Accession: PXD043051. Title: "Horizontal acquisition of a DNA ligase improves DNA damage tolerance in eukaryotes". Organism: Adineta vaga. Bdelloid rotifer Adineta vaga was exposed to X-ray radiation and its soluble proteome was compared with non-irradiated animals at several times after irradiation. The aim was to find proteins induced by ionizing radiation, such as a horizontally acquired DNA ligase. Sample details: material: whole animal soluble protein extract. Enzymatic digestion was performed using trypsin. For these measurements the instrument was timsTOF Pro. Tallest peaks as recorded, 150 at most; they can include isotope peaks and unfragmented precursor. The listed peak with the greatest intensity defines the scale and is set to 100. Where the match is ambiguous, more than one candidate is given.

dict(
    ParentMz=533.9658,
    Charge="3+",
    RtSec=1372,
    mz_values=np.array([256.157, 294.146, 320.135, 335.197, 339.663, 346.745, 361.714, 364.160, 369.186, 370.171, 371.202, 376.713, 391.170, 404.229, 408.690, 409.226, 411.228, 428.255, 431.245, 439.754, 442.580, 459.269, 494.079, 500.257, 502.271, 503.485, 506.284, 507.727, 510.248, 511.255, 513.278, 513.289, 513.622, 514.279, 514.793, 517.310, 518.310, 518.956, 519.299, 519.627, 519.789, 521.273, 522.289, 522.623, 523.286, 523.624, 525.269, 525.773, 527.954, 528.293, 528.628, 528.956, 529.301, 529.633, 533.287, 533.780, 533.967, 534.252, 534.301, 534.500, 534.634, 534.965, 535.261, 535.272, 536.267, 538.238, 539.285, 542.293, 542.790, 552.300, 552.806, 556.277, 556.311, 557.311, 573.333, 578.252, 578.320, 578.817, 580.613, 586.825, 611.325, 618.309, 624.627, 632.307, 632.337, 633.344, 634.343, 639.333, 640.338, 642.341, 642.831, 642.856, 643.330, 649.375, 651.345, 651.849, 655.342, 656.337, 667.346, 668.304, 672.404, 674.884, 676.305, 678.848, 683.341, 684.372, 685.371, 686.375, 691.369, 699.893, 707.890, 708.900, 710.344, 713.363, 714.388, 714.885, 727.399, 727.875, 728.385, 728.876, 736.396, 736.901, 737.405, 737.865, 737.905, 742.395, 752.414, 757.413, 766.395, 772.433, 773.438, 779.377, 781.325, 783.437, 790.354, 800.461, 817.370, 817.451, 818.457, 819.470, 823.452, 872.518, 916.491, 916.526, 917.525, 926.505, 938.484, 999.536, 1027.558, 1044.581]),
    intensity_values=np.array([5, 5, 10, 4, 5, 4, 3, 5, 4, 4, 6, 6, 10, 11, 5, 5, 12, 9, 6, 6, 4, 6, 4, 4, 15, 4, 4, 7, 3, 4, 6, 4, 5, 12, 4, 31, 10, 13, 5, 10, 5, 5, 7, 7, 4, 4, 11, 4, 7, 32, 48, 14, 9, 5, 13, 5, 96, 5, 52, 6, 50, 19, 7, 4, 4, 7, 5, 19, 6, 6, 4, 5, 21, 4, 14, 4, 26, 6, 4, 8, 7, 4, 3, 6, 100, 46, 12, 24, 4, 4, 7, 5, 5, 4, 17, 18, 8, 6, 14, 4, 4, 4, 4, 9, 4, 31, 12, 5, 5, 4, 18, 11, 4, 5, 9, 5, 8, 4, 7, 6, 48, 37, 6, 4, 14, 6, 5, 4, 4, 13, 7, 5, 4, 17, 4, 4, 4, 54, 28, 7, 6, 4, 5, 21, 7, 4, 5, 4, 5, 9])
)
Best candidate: KGLEQQVK(cam)DLQTR
Confidence: probable
Mods: carbamidomethylation on K8 | Chemical formula: C67H118N22O23 | Monoisotopic mass: 1598.8740 Da | Intensity explained: 62% | Residues whose order the peaks leave open: Q11-R13
Peaks accounted for: y3 at 404.229 | y6++ at 409.226 | b4-NH3 at 411.228 | b4 at 428.255 | y8-NH3++ at 514.279 | y4 at 517.310 | y4 isotope at 518.310 | precursor-H2O+++ at 527.954 | precursor-NH3+++ at 528.293 | precursor-NH3+++ isotope at 528.628 | precursor+++ at 533.967 | precursor+++ isotope at 534.301 | precursor+++ 2nd isotope at 534.634 | precursor+++ 3rd isotope at 534.965 | b5-NH3 at 539.285 | b9++ at 542.293 | b9++ isotope at 542.790 | b5 at 556.311 | b5 isotope at 557.311 | y9-NH3++ at 578.320 | y9-NH3++ isotope at 578.817 | y9++ at 586.825 | y5 at 632.337 | y5 isotope at 633.344 | y5 2nd isotope at 634.343 | y10-H2O++ at 642.341 | y10-NH3++ at 642.831 | y10-NH3++ isotope at 643.330 | y10++ at 651.345 | y10++ isotope at 651.849 | b6-NH3 at 667.346 | b6 at 684.372 | b6 isotope at 685.371 | b6 2nd isotope at 686.375 | y11++ at 707.890 | y12-H2O++ at 727.399 | y12-NH3++ at 727.875 | y12++ at 736.396 | y12++ isotope at 736.901 | y12++ 2nd isotope at 737.405 | b7 at 783.437 | y6 at 817.451 | y6 isotope at 818.457 | y7 at 916.526 | y7 isotope at 917.525 | y8-NH3 at 1027.558 | y8 at 1044.581